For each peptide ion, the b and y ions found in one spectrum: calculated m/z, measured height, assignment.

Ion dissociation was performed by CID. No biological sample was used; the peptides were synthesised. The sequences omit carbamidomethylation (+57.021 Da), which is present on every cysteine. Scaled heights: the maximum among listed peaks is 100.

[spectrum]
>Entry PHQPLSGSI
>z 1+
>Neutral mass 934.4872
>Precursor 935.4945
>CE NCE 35
276.155|1 (y3)
363.178|29 (b3)
363.187|29 (y4)
460.230|2 (b4)
476.271|3 (y5)
573.314|100 (b5)
573.324|100 (y6)
660.346|10 (b6)
701.383|25 (y7)
717.368|12 (b7)
804.400|25 (b8)
838.442|8 (y8)

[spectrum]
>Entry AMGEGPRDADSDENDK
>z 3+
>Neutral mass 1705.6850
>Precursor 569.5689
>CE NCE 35
203.085|3 (b2)
253.116|1 (y4 2+)
260.106|1 (b3)
262.140|1 (y2)
350.166|1 (b7 2+)
354.146|1 (y6 2+)
376.183|1 (y3)
389.149|1 (b4)
407.679|1 (b8 2+)
411.659|1 (y7 2+)
443.198|1 (b9 2+)
446.170|1 (b5)
447.178|1 (y8 2+)
500.711|2 (b10 2+)
504.691|1 (y9 2+)
505.225|1 (y4)
543.223|1 (b6)
544.227|1 (b11 2+)
601.741|1 (b12 2+)
620.252|1 (y5)
631.268|3 (y11 2+)
659.779|13 (y12 2+)
666.262|1 (b13 2+)
699.324|1 (b7)
707.284|2 (y6)
723.284|1 (b14 2+)
724.300|4 (y13 2+)
752.811|100 (y14 2+)
780.797|1 (b15 2+)
814.351|1 (b8)
818.331|4 (y15 2+)
822.311|1 (y7)
885.388|1 (b9)
893.348|1 (y8)
1000.415|1 (b10)
1008.375|1 (y9)
1087.447|1 (b11)

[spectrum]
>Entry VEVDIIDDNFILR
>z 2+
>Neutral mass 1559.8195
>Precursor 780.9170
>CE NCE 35
229.118|4 (b2)
288.203|7 (y2)
328.187|8 (b3)
389.216|1 (y6 2+)
401.287|8 (y3)
443.214|9 (b4)
446.730|1 (y7 2+)
503.272|1 (y8 2+)
548.355|7 (y4)
556.298|28 (b5)
559.814|2 (y9 2+)
617.327|1 (y10 2+)
662.398|15 (y5)
666.862|21 (y11 2+)
669.382|20 (b6)
777.425|1 (y6)
784.409|1 (b7)
892.452|78 (y7)
899.436|4 (b8)
1005.536|100 (y8)
1013.479|2 (b9)
1118.620|14 (y9)
1160.547|6 (b10)
1233.647|20 (y10)
1273.631|7 (b11)
1332.716|11 (y11)
1386.715|5 (b12)
1461.758|1 (y12)

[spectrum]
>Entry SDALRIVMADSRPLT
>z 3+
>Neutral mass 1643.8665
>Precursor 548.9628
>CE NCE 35
203.066|10 (b2)
233.150|3 (y2)
272.148|1 (b5 2+)
274.103|4 (b3)
287.171|1 (y5 2+)
328.690|4 (b6 2+)
330.202|15 (y3)
344.685|5 (y6 2+)
378.224|36 (b7 2+)
380.203|14 (y7 2+)
387.187|7 (b4)
443.744|45 (b8 2+)
445.724|45 (y8 2+)
479.263|57 (b9 2+)
486.303|15 (y4)
495.258|5 (y9 2+)
536.776|34 (b10 2+)
543.289|6 (b5)
573.336|35 (y5)
580.292|15 (b11 2+)
629.850|11 (y11 2+)
656.373|19 (b6)
658.343|91 (b12 2+)
686.392|17 (y12 2+)
688.362|71 (y6)
706.869|5 (b13 2+)
721.911|64 (y13 2+)
755.441|47 (b7)
759.400|52 (y7)
763.411|100 (b14 2+)
779.424|1 (y14 2+)
886.482|15 (b8)
890.440|46 (y8)
957.519|3 (b9)
989.508|1 (y9)
1072.546|1 (b10)

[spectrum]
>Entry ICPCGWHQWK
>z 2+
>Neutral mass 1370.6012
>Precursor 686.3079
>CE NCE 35
274.122|12 (b2)
333.192|2 (y2)
371.175|1 (b3)
421.209|1 (y6 2+)
456.186|1 (b7 2+)
461.251|3 (y3)
501.224|2 (y7 2+)
531.205|1 (b4)
549.751|100 (y8 2+)
588.227|1 (b5)
598.310|5 (y4)
613.255|2 (b9 2+)
629.766|23 (y9 2+)
774.306|4 (b6)
784.389|1 (y5)
841.410|6 (y6)
911.365|4 (b7)
1001.441|2 (y7)
1039.424|3 (b8)
1098.494|80 (y8)
1225.503|2 (b9)
1258.524|1 (y9)